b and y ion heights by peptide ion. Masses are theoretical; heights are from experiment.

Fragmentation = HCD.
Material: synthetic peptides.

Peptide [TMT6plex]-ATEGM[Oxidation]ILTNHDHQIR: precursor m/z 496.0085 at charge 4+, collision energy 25
175.119	5 = y1+,
277.164	3 = y4++,
288.203	2 = y2+,
301.207	2 = b1+,
334.677	2 = y5++,
378.532	6 = y9+++,
402.255	6 = b2+,
403.207	8 = y6++,
416.227	3 = y10+++,
460.228	12 = y7++,
465.238	6 = y11+++,
484.246	4 = y12+++,
510.752	64 = y8++,
531.298	15 = b3+,
553.320	12 = y4+,
567.294	100 = y9++,
588.319	66 = b4+,
623.836	71 = y10++,
668.347	7 = y5+,
697.354	4 = y11++,
725.865	3 = y12++,
735.354	43 = b5+,
805.406	4 = y6+,
848.439	9 = b6+,
919.449	3 = y7+,
1020.497	2 = y8+

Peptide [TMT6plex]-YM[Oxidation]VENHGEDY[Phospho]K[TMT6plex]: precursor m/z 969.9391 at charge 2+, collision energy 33
376.276	24 = y1+,
393.234	48 = b1+,
529.231	3 = y6++,
540.269	26 = b2+,
586.253	4 = y7++,
619.305	100 = y2+,
639.337	18 = b3+,
734.332	33 = y3+,
768.380	23 = b4+,
773.826	9 = y10++,
863.375	5 = y4+,
882.423	27 = b5+,
920.396	97 = y5+,
1019.482	27 = b6+,
1057.455	40 = y6+,
1171.498	27 = y7+,
1205.546	10 = b8+,
1300.541	11 = y8+,
1320.573	26 = b9+,
1399.609	15 = y9+

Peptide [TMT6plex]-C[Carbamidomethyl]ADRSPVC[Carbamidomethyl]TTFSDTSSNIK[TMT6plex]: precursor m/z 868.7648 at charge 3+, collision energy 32
366.687	19 = b4++,
376.276	100 = y1+,
390.201	11 = b1+,
489.360	29 = y2+,
576.265	36 = b3+,
588.279	12 = b8++,
603.403	31 = y3+,
638.802	16 = b9++,
689.326	36 = b10++,
690.435	32 = y4+,
762.860	38 = b11++,
777.467	26 = y5+,
806.376	21 = b12++,
878.514	59 = y6+,
914.414	22 = b14++,
957.930	10 = b15++,
993.541	22 = y7+,
1015.015	36 = y16++,
1015.519	32 = b7+,
1058.467	30 = b17++,
1080.573	29 = y8+,
1227.642	16 = y9+

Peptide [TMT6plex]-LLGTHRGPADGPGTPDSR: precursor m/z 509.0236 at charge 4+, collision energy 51
175.119	18 = y1+,
237.619	7 = y4++,
262.151	100 = y2+,
303.194	4 = b6+++,
322.201	2 = b7+++,
343.254	22 = b1+,
376.237	1 = b5++,
377.178	13 = y3+,
454.287	5 = b6++,
456.338	7 = b2+,
474.231	14 = y4+,
482.798	5 = b7++,
513.360	10 = b3+,
566.843	2 = b9++,
575.278	1 = y5+,
614.407	9 = b4+,
624.357	15 = b10++,
632.300	6 = y6+,
652.867	4 = b11++,
751.466	3 = b5+

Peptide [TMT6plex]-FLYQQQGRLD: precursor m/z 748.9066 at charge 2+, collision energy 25
247.129	9 = y2+,
377.239	30 = b1+,
460.251	8 = y4+,
490.323	21 = b2+,
625.846	53 = b8++,
653.386	14 = b3+,
682.388	100 = b9++,
716.369	5 = y6+,
781.445	11 = b4+,
844.427	10 = y7+,
909.503	11 = b5+,
1007.490	16 = y8+,
1037.562	7 = b6+,
1120.575	19 = y9+

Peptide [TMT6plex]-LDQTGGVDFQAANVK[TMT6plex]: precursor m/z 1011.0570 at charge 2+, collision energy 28
343.254	26 = b1+,
376.276	79 = y1+,
458.281	100 = b2+,
475.344	24 = y2+,
586.340	24 = b3+,
589.387	31 = y3+,
660.424	27 = y4+,
687.387	24 = b4+,
731.461	25 = y5+,
744.409	11 = b5+,
801.430	9 = b6+,
859.520	13 = y6+,
900.499	26 = b7+,
1006.588	67 = y7+,
1015.526	73 = b8+,
1121.615	23 = y8+,
1162.594	9 = b9+,
1220.684	4 = y9+,
1277.705	6 = y10+,
1290.653	15 = b10+,
1334.727	15 = y11+,
1361.690	10 = b11+,
1432.727	8 = b12+,
1435.774	10 = y12+,
1546.770	13 = b13+,
1563.833	17 = y13+,
1645.838	12 = b14+,
1678.860	6 = y14+

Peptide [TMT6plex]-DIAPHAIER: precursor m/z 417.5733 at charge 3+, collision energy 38
175.119	30 = y1+,
304.162	7 = y2+,
313.174	16 = y5++,
345.197	40 = b1+,
361.701	3 = y6++,
382.219	10 = b5++,
417.246	24 = y3+,
417.737	4 = b6++,
453.761	1 = y8++,
458.281	59 = b2+,
488.283	60 = y4+,
529.318	100 = b3+,
625.342	26 = y5+,
722.394	11 = y6+,
793.432	2 = y7+

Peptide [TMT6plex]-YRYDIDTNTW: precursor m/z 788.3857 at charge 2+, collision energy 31
205.097	13 = y1+,
306.145	17 = y2+,
393.234	2 = b1+,
470.758	3 = b5++,
528.272	100 = b6++,
549.335	4 = b2+,
578.795	8 = b7++,
635.817	54 = b8++,
686.341	39 = b9++,
749.346	2 = y6+,
827.425	21 = b4+,
940.509	6 = b5+,
1055.536	31 = b6+,
1156.584	9 = b7+,
1183.538	2 = y9+,
1270.627	30 = b8+,
1371.674	7 = b9+

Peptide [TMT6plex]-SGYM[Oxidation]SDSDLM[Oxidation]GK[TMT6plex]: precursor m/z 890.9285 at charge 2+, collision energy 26
317.202	23 = b1+,
374.224	8 = b2+,
376.276	15 = y1+,
433.297	38 = y2+,
537.287	23 = b3+,
580.333	15 = y3+,
684.322	15 = b4+,
693.417	100 = y4+,
771.354	8 = b5+,
886.381	77 = b6+,
895.476	85 = y6+,
1010.503	8 = y7+,
1088.440	85 = b8+,
1097.535	15 = y8+,
1201.524	15 = b9+,
1244.570	8 = y9+,
1348.560	8 = b10+,
1464.655	8 = y11+

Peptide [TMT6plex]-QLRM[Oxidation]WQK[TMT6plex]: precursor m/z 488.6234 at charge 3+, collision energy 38
314.211	35 = b3++,
345.710	2 = y3++,
358.229	45 = b1+,
376.276	100 = y1+,
387.728	3 = b4++,
471.313	34 = b2+,
504.334	56 = y2+,
544.797	2 = b6++,
690.414	19 = y3+,
774.449	13 = b4+,
1088.587	8 = b6+

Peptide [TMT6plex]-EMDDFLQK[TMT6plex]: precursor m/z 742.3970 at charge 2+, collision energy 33
359.213	41 = b1+,
376.276	55 = y1+,
490.253	14 = b2+,
504.334	43 = y2+,
605.280	67 = b3+,
617.418	22 = y3+,
720.307	100 = b4+,
764.487	72 = y4+,
867.376	40 = b5+,
879.514	49 = y5+,
980.460	41 = b6+,
994.541	22 = y6+,
1108.518	30 = b7+,
1125.581	33 = y7+